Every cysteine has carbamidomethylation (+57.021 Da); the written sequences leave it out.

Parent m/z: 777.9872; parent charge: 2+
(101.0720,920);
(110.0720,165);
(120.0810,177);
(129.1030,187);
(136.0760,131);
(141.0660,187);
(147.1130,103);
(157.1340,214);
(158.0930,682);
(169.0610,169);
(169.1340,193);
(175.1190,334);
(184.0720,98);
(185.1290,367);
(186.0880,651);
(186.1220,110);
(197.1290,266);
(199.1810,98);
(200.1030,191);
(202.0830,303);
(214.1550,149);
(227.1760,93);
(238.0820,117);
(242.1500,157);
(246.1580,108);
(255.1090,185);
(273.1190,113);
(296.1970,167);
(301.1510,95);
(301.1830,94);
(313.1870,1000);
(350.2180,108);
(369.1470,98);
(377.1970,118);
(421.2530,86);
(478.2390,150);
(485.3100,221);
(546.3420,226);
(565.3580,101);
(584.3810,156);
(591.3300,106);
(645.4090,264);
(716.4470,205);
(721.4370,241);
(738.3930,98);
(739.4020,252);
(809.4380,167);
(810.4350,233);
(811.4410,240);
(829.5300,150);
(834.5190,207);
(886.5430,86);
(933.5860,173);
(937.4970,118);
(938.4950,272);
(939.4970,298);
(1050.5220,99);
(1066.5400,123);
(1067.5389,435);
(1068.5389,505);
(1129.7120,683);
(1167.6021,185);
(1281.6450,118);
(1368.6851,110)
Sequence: LAQLPVVLHVALGPK, 99%
Modified residues: none | Monoisotopic mass: 1553.9657 Da | From protein: Sulfite reductase [NADPH] subunit beta (cys-4, Q7S8U6) | Organism: Neurospora crassa | Residues the ladder does not order: L1-A2, P5-V6, A11-L12, G13-P14
Ion assignments:
ion	m/z
imm(Q)	101.07
imm(H)	110.07
y1-H2O	129.10
y1	147.11
a2	157.13
b2	185.13
internal ALG	242.15
internal PVV	296.20
y3	301.18
b3	313.19
internal VLH	350.22
internal LHVA	421.25
y5	485.31
internal PVVLH	546.34
y11(2+)	565.36
y6	584.38
internal PVVLHV	645.41
y7	721.44
y8	834.52
y9	933.59
y11	1129.71

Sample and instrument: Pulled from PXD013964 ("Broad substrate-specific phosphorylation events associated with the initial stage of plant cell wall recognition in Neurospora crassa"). The sample under study is from Neurospora crassa. Sample details: strain: FGSC 2489; genotype: wild type; medium: Vogel's salts, pre-grown on 2% sucrose; treatment: D-galacturonic acid + L-rhamnose; dose: 1 mM each; time: 2 minute. enzyme=trypsin. MS/MS acquired on Q Exactive.